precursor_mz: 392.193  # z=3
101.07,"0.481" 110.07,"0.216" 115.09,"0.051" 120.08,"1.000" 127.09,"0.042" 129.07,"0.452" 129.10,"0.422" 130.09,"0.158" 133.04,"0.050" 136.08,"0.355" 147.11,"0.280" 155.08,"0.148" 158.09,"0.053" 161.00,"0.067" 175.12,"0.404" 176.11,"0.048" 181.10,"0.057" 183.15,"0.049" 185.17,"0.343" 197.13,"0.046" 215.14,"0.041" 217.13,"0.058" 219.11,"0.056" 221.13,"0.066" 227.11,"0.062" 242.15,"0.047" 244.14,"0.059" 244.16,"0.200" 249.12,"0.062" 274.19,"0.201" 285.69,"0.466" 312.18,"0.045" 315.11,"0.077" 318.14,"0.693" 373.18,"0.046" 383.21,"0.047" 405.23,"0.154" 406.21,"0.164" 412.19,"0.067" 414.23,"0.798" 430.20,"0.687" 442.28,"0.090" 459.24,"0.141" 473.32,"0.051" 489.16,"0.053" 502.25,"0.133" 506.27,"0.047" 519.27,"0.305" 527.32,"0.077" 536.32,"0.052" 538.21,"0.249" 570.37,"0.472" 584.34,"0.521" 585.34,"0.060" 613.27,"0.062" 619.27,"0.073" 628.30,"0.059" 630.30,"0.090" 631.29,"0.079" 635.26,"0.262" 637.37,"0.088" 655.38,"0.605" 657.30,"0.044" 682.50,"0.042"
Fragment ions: 158.09 y1-NH3, 175.12 y1, 227.11 b2-NH3, 244.14 b2, 274.19 y2, 373.18 b3, 405.23 y3, 412.19 b4-H2O, 430.20 b4, 502.25 y4-NH3, 519.27 y4, 630.30 y5-H2O, 631.29 y5-NH3
Sequences that fit:
1. SREGPENMVR (prob. 99%)
PTMs: none
Elemental formula: C46H79N17O17S
Matched intensity: 19%
Bonds covered: 7 of 9
Protein's organism: Homo sapiens
Residues the ladder does not order: S1-R2, P5-E6

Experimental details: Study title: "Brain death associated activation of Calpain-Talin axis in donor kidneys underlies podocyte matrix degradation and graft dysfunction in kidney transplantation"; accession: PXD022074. The sample derives from Homo sapiens. Recorded for this sample: run type: fraction series; material: kidney cortex biopsy, pooled; fraction: gel slice 11. Proteins were digested with trypsin. Data were collected on Q Exactive HF.